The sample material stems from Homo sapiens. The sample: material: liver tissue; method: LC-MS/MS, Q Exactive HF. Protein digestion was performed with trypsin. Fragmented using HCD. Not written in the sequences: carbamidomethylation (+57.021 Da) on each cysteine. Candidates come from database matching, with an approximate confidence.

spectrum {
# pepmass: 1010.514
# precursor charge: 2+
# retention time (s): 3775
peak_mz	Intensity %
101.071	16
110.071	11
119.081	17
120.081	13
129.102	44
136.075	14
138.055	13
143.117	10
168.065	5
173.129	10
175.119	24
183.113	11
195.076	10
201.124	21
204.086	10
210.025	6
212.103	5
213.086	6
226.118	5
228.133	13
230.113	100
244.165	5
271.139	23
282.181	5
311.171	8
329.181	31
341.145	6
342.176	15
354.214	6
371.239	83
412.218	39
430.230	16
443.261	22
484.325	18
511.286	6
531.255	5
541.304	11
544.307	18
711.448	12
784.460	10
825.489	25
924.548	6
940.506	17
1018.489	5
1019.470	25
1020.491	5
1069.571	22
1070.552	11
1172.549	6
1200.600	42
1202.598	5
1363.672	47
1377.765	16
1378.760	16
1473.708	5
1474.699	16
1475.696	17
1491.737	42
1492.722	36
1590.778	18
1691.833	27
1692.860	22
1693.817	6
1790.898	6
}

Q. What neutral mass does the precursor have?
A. Neutral mass: 2019.013 Da; formula: (m/z − 1.00728) × 2.

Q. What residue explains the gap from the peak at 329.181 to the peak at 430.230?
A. Spacing 101.049 -> threonine (T), residue mass 101.048.

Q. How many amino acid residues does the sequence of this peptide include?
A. Its length is 18 residues.

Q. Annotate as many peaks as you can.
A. 175.12 [y1 +R], 371.24 [y3 +PV], 484.33 [y4 +I], 711.45 [y7 +GAV], 825.49 [y8 +N], 940.51 [y9 +D], 1069.57 [y10 +Q[Deamidated]], 1200.60 [y11 +M], 1363.67 [y12 +Y], 1491.74 [y13 +Q], 1590.78 [y14 +V], 1691.83 [y15 +T], 1790.90 [y16 +V], 230.11 [b2 +TQ], 329.18 [b3 +V], 430.23 [b4 +T], 354.21 [y3-NH3], 1473.71 [y13-H2O], 1474.70 [y13-NH3], 212.10 [b2-H2O], 213.09 [b2-NH3], 311.17 [b3-H2O], 412.22 [b4-H2O], 511.29 [b5-H2O], 173.13 [int. VT-CO], 183.11 [int. VT-H2O], 201.12 [int. VT], 228.13 [int. QV], 342.18 [int. NGAV], 101.07 [immonium Q], 136.08 [immonium Y], 1475.70 [y13-NH3 isotope]

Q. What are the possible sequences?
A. TQVTVQYMQ[Deamidated]DNGAVIPVR, secure, 99%

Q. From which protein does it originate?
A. S-adenosylmethionine synthase isoform type-1 (MAT1A, Q00266), residues 182 to 199.

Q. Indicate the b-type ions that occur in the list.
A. b2, b3 and b4.